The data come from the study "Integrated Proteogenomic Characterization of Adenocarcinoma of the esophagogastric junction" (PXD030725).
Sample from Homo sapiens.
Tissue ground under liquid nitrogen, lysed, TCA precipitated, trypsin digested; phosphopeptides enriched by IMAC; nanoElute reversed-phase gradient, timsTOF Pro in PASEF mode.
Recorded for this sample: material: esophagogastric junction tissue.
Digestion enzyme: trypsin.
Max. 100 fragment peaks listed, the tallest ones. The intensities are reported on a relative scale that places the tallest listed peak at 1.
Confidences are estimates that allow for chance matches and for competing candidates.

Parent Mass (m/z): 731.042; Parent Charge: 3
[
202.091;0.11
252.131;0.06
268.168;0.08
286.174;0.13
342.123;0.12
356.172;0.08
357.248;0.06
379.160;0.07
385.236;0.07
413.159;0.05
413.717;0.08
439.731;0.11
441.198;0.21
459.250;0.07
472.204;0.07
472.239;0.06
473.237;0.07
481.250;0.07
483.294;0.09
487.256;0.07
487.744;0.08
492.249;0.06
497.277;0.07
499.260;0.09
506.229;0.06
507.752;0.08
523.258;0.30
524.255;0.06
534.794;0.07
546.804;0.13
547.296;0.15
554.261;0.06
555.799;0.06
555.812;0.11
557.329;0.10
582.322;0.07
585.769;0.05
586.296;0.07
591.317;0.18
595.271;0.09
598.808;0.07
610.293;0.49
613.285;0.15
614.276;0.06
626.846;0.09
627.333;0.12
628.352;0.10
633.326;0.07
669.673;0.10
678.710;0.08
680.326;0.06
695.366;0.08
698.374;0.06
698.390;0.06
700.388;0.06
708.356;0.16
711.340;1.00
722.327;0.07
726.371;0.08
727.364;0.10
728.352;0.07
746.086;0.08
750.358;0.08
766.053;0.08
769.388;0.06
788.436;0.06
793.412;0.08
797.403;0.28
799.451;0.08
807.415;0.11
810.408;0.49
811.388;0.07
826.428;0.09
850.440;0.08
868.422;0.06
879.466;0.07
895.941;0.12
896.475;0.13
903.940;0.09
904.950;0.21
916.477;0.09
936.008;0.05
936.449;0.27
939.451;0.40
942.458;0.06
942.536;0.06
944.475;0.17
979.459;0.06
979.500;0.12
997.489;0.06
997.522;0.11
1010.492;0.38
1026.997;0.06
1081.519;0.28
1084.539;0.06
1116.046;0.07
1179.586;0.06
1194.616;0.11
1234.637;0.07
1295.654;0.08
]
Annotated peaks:
y_4 523.258
y_5 610.293
y_6 711.340
y_6^2+ 356.172
y_7 810.408
y_8 939.451
y_9 1010.492
y_10 1081.519
y_11 1194.616
y_12 1295.654
y_17^2+ 903.940
b_3 286.174
b_7 726.371
b_9 896.475
b_10 997.522
y_4-NH3 506.229
y_18-H2O^2+ 944.475
b_3-H2O 268.168
b_7-H2O 708.356
b_8-H2O 807.415
b_10-H2O 979.500
a_7 698.374
internal VPDE 441.198
internal PDEVAT 613.285
Interpretation: VSVVPDEVATIAAEVTSFSNR
ID confidence: confident
Alternatives: none
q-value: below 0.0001
Protein match: FAD synthase (FLAD1, Q8NFF5)
Protein's organism: Homo sapiens
Measured neutral mass: 2190.104 Da